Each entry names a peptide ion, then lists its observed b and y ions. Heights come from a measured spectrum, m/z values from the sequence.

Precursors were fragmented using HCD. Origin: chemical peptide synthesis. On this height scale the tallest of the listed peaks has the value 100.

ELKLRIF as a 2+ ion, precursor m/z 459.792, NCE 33
166.086 13 y_1
243.134 3 b_2
279.170 5 y_2
320.711 5 b_5^2
338.729 23 y_5^2
377.253 20 b_6^2
395.271 11 y_6^2
435.271 36 y_3
548.355 100 y_4
640.414 3 b_5
676.450 78 y_5
753.498 3 b_6
789.535 4 y_6

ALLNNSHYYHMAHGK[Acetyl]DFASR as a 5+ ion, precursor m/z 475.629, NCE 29
175.119 16 y_1
185.128 38 b_2
262.151 19 y_2
333.188 33 y_3
433.540 7 y_11^3
480.238 75 y_8^2
515.757 14 y_9^2
542.249 9 y_13^3
581.277 27 y_10^2
587.935 33 y_14^3
595.283 41 y_5
616.946 28 y_15^3
649.807 31 y_11^2
654.960 41 y_16^3
692.975 100 y_17^3
730.669 22 y_18^3
731.338 53 y_12^2
765.389 8 y_6
812.870 44 y_13^2
822.410 55 y_7
881.399 17 y_14^2
924.915 8 y_15^2
959.469 18 y_8
1030.506 14 y_9
1161.547 8 y_10

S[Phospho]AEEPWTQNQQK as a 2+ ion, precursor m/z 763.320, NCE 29
147.113 5 y_1
239.043 8 b_2
275.171 3 y_2
368.085 22 b_3
403.230 4 y_3
497.128 3 b_4
515.259 40 y_8^2
517.273 13 y_4
579.781 4 y_9^2
645.331 9 y_5
746.379 26 y_6
932.458 9 y_7
1029.511 100 y_8
1158.554 19 y_9

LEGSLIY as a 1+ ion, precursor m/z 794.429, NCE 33
182.081 7 y_1
243.134 66 b_2
295.165 23 y_2
300.155 48 b_3
387.187 100 b_4
500.271 77 b_5
613.356 8 b_6

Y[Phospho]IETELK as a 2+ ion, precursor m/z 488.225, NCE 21
147.113 11 y_1
260.197 9 y_2
357.121 33 b_2
389.239 5 y_3
486.164 6 b_3
490.287 28 y_4
587.211 3 b_4
619.330 100 y_5
716.254 3 b_5
732.414 5 y_6
829.338 3 b_6

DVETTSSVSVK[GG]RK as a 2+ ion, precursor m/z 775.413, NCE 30
147.113 4 y_1
215.103 67 b_2
303.214 12 y_2
344.145 43 b_3
445.193 23 b_4
502.796 15 y_8^2
545.352 20 y_3
553.320 25 y_9^2
603.844 81 y_10^2
644.420 16 y_4
668.365 100 y_11^2
717.899 37 y_12^2
731.452 81 y_5
830.521 40 y_6
917.553 54 y_7
1004.585 90 y_8
1105.632 67 y_9
1206.680 53 y_10
1335.723 21 y_11

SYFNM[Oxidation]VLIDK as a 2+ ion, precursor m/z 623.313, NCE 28
147.113 16 y_1
251.103 62 b_2
262.140 49 y_2
375.224 38 y_3
398.171 8 b_3
424.731 6 y_7^2
488.308 28 y_4
498.265 61 y_8^2
512.214 3 b_4
579.797 11 y_9^2
587.376 17 y_5
659.249 7 b_5
734.412 25 y_6
758.318 5 b_6
848.455 72 y_7
871.402 4 b_7
984.486 3 b_8
995.523 100 y_8